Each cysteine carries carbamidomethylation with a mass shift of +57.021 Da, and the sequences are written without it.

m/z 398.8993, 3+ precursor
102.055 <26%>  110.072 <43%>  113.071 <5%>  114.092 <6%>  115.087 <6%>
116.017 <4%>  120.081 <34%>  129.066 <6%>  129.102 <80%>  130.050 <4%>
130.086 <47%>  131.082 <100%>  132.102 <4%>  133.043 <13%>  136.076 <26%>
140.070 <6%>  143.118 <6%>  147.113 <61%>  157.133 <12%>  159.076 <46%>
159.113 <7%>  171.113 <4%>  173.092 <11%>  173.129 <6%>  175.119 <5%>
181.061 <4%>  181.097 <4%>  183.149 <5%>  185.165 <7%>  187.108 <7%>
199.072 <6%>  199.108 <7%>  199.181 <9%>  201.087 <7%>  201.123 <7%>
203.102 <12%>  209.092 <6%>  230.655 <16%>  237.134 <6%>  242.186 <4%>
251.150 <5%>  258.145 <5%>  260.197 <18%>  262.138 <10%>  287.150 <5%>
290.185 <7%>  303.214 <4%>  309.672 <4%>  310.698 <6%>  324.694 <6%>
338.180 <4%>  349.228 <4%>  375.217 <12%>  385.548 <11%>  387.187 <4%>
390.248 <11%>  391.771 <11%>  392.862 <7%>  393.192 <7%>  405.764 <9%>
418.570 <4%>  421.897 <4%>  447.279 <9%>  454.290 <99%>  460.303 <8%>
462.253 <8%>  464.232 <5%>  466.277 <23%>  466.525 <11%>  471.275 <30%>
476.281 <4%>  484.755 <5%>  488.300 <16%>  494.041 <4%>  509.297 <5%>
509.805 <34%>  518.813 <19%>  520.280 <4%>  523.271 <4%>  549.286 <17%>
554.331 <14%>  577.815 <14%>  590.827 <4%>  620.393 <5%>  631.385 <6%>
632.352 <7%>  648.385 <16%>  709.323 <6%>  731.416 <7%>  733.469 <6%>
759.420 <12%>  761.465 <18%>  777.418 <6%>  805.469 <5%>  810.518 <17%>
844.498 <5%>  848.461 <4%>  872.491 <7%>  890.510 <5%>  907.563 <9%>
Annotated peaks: 147.113 -> y1, 260.197 -> y2, 810.518 -> y7, 405.764 -> y7^2, 907.563 -> y8, 454.290 -> y8^2, 518.813 -> y9^2, 554.331 -> y10^2, 159.076 -> b2, 129.102 -> y1-18, 130.086 -> y1-17, 242.186 -> y2-18, 509.805 -> y9-18^2, 131.082 -> a2, 648.385 -> internal PPRSPL, 102.055 -> imm. E
Sequence: SAEPPRSPLLK (0.99)
Modified residues: none; Calculated monoisotopic mass: 1193.6768 Da; Mass error: -0.6 ppm; Cleavages seen: 6 of 10; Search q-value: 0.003; Neutral mass: 1193.676 Da; Order not shown by the fragments: P5-L9
Apparently also in the isolation window: FRAICSSIDK (3+), giving 262.138 -> y2, 375.217 -> b3, 462.253 -> y4, 488.300 -> b4, 549.286 -> y5, 709.323 -> y6

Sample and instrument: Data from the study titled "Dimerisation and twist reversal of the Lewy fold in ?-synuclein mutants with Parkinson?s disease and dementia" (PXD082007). The sample analysed here came from Homo sapiens. Recorded for this sample: material: brain; extract: sarkosyl-insoluble fraction; method: label-free LC-MS/MS, Q Exactive Plus. The protease used was trypsin. Precursor fragmentation: HCD.